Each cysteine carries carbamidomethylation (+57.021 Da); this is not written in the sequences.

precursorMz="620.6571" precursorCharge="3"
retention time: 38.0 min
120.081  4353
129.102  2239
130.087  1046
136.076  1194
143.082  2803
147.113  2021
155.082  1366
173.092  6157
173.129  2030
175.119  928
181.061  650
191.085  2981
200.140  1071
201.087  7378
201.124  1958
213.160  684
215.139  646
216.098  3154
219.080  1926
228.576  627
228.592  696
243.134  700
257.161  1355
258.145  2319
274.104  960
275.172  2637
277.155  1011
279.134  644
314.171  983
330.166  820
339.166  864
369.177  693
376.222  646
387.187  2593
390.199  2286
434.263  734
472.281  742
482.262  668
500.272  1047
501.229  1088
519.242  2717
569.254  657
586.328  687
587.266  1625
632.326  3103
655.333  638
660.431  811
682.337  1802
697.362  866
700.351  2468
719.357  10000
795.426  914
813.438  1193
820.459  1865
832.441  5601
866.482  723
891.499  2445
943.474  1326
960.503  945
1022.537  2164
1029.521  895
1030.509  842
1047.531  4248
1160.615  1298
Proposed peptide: AELGTDLLSQLSLEDQK
Posterior probability: 0.99
PTMs: none; Theoretical neutral mass: 1858.9524 Da; Precursor error: -1.6 ppm; Cleavages seen: 13 of 16; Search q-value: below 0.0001; Precursor neutral mass: 1858.949 Da; Residues whose order the peaks leave open: A1-E2, G4-D6
Identified fragments: y1-H2O+ = 129.102, y1-NH3+ = 130.087, y1+ = 147.113, a2+ = 173.092, LS-CO internal = 173.129, b2+ = 201.087, LS internal = 201.124, EL-CO internal = 215.139, SQ internal = 216.098, EL internal = 243.134, y2-H2O+ = 257.161, y2-NH3+ = 258.145, GTD internal = 274.104, y2+ = 275.172, b3+ = 314.171, TDL internal = 330.166, LGTD internal = 387.187, y3+ = 390.199, y4-H2O+ = 501.229, y4+ = 519.242, b6-H2O+ = 569.254, b6+ = 587.266, y5+ = 632.326, b7-H2O+ = 682.337, b7+ = 700.351, y6+ = 719.357, b8-H2O+ = 795.426, b8+ = 813.438, y7+ = 832.441, y8-NH3+ = 943.474, y8+ = 960.503, y9-H2O+ = 1029.521, y9-NH3+ = 1030.509, y9+ = 1047.531, y10+ = 1160.615

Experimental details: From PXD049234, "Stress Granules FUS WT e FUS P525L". Taxonomy: Homo sapiens. Experimental condition: material: stress granule immunoprecipitate; genotype: FUS P525L; treatment: anti-GFP pull-down (GFP-G3BP1); stress: sodium arsenite 0.5 mM. Protease for the digest: trypsin. MS2 spectra: HCD, acquired on Orbitrap Exploris 480.